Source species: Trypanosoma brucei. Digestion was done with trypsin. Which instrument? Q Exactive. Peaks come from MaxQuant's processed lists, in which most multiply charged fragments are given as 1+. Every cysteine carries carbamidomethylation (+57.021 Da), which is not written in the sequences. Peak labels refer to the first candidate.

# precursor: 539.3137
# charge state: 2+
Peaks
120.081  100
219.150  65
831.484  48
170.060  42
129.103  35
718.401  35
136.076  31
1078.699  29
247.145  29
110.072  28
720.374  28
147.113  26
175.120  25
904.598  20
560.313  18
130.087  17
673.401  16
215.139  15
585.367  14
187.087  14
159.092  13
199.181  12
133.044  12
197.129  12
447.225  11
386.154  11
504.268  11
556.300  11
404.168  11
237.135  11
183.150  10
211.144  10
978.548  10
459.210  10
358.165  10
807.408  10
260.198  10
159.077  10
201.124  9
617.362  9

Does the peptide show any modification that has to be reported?
No, nothing to report.

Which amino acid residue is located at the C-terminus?
Lysine, K.

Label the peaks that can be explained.
mz,ion
120.081,Imm-F
219.150,a2
831.484,y7
129.103,y1-H2O
718.401,y6
247.145,b2
147.113,y1
130.087,y1-NH3
215.139,int LT
197.129,int LT-H2O
504.268,y4
978.548,y8
459.210,int TIDE
358.165,int IDE
260.198,y2

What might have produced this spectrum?
VFLTIDEIK (99%)